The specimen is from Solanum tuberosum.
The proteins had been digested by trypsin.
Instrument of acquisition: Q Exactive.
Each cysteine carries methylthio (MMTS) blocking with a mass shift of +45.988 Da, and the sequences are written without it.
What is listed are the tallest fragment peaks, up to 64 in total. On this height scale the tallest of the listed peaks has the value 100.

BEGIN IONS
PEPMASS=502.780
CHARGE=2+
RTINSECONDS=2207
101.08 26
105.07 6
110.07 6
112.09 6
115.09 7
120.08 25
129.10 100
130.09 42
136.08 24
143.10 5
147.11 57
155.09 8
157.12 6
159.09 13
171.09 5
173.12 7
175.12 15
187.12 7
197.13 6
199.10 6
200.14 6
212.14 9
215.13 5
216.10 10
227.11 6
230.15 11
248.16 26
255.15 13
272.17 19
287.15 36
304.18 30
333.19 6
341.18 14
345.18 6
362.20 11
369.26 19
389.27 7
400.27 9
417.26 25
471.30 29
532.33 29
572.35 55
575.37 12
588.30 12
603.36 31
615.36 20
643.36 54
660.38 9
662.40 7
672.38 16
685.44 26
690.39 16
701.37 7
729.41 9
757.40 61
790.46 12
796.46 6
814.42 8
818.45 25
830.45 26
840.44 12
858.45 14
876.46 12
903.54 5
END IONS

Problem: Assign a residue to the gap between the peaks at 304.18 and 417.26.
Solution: Taking the difference yields 113.08, in agreement with leucine or isoleucine (L/I), residue mass 113.08.

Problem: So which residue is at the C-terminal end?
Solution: K, lysine.

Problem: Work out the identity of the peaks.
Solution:
m/z 147.11: y1 +K
m/z 248.16: y2 +T
m/z 362.20: y3 +N
m/z 588.30: y5 +PE
m/z 701.37: y6 +L
m/z 304.18: b2 +FR
m/z 417.26: b3 +L
m/z 643.36: b5 +PE
m/z 757.40: b6 +N
m/z 858.45: b7 +T
m/z 129.10: y1-H2O
m/z 130.09: y1-NH3
m/z 230.15: y2-H2O
m/z 345.18: y3-NH3
m/z 287.15: b2-NH3
m/z 840.44: b7-H2O
m/z 389.27: a3
m/z 615.36: a5
m/z 729.41: a6
m/z 830.45: a7
m/z 112.09: immonium R-NH3
m/z 120.08: immonium F

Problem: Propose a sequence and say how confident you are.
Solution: FRLPENTK - 98%

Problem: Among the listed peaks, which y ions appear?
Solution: y1, y2, y3, y5 and y6.